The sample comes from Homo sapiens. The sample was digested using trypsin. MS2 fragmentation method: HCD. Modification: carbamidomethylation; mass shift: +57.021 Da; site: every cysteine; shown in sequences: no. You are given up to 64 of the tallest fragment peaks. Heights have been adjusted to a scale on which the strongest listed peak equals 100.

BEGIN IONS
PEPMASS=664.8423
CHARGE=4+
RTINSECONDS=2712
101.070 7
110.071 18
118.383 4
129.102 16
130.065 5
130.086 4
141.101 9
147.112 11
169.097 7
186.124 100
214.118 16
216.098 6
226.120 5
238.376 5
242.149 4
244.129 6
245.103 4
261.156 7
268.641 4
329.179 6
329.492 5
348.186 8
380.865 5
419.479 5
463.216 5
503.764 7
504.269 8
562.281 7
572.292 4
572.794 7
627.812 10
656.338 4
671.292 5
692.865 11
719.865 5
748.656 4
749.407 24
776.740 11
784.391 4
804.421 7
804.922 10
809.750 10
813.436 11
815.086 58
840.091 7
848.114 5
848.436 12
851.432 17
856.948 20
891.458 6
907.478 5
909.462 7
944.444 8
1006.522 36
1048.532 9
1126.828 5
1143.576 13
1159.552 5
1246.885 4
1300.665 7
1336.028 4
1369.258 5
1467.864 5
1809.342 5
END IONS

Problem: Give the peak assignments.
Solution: 147.112 (y1), 261.156 (y2), 348.186 (y3), 463.216 (y4), 562.281 (y5), 909.462 (y8), 1006.522 (y9), 503.764 (y9^2), 1143.576 (y10), 572.292 (y10^2), 692.865 (y12^2), 749.407 (y13^2), 813.436 (y14^2), 856.948 (y15^2), 907.478 (y16^2), 776.740 (y20^3), 815.086 (y21^3), 848.114 (y22^3), 214.118 (b2), 944.444 (b8), 1159.552 (b10), 129.102 (y1-18), 130.086 (y1-17), 244.129 (y2-17), 891.458 (y8-18), 804.421 (y14-18^2), 804.922 (y14-17^2), 848.436 (y15-17^2), 627.812 (b11-18^2), 186.124 (a2), 216.098 (internal SQ), 242.149 (internal QL), 329.179 (internal SQL), 101.070 (Imm-Q), 110.071 (Imm-H), 504.269 (y9^2 isotope)

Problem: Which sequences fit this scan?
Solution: NVDARWTTSQLLQHPFVTVDSNK
Estimated probability: 99%

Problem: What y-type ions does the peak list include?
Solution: y1, y2, y3, y4, y5, y8, y9, y10, y12, y13, y14, y15, y16, y20, y21 and y22.

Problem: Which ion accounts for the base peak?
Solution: Ion: a2. m/z: 186.124. Corresponds to the first 2 residues (NV), charge 1+, minus CO.